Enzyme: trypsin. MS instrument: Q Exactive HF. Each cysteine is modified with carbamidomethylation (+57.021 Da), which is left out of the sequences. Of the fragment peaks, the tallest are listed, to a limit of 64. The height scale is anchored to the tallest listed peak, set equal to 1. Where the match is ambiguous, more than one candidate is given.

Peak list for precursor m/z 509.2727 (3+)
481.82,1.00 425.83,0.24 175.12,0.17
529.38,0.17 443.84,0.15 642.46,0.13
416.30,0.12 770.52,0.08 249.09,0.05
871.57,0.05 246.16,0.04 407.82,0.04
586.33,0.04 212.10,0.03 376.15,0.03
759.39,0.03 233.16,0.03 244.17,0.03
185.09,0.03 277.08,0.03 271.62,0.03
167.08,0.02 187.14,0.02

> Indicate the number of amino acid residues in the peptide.
Its length is 12 residues.

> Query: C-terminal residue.
Arginine (R).

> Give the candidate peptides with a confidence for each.
M[Oxidation]EYSQTQLLLKR - 0.99

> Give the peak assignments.
| m/z | ion |
|---|---|
| 175.12 | y1 |
| 529.38 | y4 |
| 642.46 | y5 |
| 416.30 | y3 |
| 770.52 | y6 |
| 249.09 | a2 |
| 871.57 | y7 |
| 376.15 | b3-CH4SO |
| 277.08 | b2 |

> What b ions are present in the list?
b2.